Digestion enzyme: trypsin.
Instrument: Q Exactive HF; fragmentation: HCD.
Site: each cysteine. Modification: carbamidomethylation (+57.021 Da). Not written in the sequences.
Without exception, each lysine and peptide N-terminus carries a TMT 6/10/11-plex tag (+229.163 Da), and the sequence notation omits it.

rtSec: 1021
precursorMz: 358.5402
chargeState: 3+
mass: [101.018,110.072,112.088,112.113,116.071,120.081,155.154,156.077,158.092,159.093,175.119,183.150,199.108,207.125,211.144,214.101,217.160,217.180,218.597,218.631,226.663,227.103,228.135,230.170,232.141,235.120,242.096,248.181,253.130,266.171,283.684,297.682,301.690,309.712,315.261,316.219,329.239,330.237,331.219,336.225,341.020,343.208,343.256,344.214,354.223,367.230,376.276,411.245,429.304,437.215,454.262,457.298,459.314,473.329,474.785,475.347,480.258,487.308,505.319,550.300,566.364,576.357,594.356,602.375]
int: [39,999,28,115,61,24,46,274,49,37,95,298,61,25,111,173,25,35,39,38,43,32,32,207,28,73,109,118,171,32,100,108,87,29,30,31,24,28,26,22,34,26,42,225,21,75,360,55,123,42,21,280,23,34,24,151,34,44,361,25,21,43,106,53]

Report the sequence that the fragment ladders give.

The 3+ precursor ion, m/z 358.5402, has neutral mass 1072.599 Da.

y series (read from the C-terminus; start 19.018, water plus a proton):
y1 156.077: +137.059 = H
y2 253.130: +97.053 = P
y4 480.258: +227.128 = a gap that fits A + R, or L/I + N, or Q + V (order open)
From the last y ion to the whole peptide (MH+): 593.35 = a gap, not read here

b series read N-terminus first; origin at a proton (1.007):
b1 344.214: +343.207 = N with the terminal +229.16
b2 457.298: +113.084 = L/I
b3 594.356: +137.058 = H

These steps get as far as NLH[gap 227.128]PH, leaving the gaps open. Leu and Ile weigh the same, so both are written L.

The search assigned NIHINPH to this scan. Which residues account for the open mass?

IN weighs 227.127, for the gap of 227.128.
Whole peptide: calculated 1072.598 Da, measured 1072.599.

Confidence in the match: probable, 95%
Interpreted peaks:
* 110.072 = H immonium
* 156.077 = y1
* 228.135 = internal-IN
* 230.170 = intact tag
* 235.120 = y2-H2O
* 253.130 = y2
* 297.682 = b3(2+)
* 316.219 = a1
* 344.214 = b1
* 354.223 = b4(2+)
* 411.245 = b5(2+)
* 429.304 = a2
* 457.298 = b2
* 480.258 = y4
* 566.364 = a3
* 594.356 = b3